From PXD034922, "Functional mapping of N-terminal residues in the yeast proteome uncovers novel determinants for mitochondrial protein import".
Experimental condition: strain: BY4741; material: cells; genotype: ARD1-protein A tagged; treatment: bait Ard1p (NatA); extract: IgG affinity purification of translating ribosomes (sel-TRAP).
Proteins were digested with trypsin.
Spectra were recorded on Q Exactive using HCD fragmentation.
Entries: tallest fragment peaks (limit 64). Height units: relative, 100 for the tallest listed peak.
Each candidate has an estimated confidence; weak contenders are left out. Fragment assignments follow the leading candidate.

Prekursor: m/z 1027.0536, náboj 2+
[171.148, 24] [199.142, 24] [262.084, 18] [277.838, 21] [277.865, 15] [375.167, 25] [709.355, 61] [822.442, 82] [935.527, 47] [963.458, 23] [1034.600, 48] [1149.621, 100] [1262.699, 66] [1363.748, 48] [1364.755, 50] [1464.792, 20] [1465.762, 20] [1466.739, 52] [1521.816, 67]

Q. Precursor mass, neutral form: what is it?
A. It is 2052.093 Da, since (m/z − 1.00728) × 2 gives that value.

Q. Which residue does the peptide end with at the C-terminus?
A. It is arginine (R).

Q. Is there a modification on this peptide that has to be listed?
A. None.

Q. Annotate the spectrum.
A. 709.355 (y6) | 822.442 (y7) | 935.527 (y8) | 1034.600 (y9) | 1149.621 (y10) | 1262.699 (y11) | 1363.748 (y12) | 1464.792 (y13) | 1521.816 (y14) | 199.142 (b2) | 171.148 (a2) | 1364.755 (y12 M+1)

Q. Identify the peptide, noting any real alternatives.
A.
1. VVEGFGTTIDVILSNGYLR | high